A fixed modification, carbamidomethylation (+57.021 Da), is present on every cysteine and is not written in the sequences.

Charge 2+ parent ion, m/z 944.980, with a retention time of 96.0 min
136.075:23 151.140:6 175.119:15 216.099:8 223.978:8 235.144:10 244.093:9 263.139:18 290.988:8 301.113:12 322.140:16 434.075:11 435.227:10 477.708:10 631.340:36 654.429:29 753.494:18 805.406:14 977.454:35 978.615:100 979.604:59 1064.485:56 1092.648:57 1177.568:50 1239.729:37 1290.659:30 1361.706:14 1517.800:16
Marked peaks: {"y1 +R": 175.119, "y6": 654.429, "y7 +V": 753.494, "y9 +PQ": 978.615, "y10 +N": 1092.648, "y11 +F": 1239.729, "y13 +DY": 1517.800, "b2 +NE": 244.093, "b3 +G": 301.113, "a2": 216.099, "imm. Y": 136.075}
Leading candidate: NEGADYFNPQVGPVILR, 99%
Formula: C85H129N23O26
Cleavages seen: 9 of 16
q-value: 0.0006
Stretches of unproven order: N1-E2, D5-Y6, P9-Q10, G12-L16

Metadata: Proteolytic enzyme: trypsin. Peptides were fragmented with HCD and the spectra were recorded on Q Exactive.